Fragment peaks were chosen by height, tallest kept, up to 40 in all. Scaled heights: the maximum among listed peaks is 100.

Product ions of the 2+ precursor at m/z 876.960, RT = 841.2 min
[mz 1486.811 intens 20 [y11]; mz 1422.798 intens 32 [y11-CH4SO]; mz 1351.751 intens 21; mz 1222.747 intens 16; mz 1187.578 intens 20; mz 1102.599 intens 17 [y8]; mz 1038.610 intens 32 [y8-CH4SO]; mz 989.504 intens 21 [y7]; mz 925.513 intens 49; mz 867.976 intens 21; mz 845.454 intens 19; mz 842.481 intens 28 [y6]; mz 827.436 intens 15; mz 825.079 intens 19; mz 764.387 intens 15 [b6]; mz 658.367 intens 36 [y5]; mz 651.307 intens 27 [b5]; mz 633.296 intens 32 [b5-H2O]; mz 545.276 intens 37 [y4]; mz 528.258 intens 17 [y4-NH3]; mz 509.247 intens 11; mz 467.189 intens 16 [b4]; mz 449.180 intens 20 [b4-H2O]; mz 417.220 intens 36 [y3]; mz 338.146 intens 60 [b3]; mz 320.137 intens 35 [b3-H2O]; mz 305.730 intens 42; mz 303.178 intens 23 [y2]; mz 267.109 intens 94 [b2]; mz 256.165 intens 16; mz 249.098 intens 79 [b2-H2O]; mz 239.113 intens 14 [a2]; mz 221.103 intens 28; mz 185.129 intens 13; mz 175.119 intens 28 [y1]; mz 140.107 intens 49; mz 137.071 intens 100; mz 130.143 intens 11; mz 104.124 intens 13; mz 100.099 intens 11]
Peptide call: EHAEK(+56.03)LM(+15.99)K(+56.03)LQNQR (0.90)
PTMs: propionylation on K5, oxidation on M7 and propionylation on K8
Molecular formula: C74H125N23O24S
Theoretical neutral mass: 1751.8989 Da
Bond coverage: 11 of 12
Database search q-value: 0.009
Protein match: Ferritin heavy chain (FTH1, P02794)
Stretches of unproven order: E1-H2

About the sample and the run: Material from Homo sapiens was analysed. Experimental condition: extract: histone enrichment, propionylation and phenyl isocyanate derivatisation. Digest: trypsin. Mass spectrometer used: Q Exactive HF.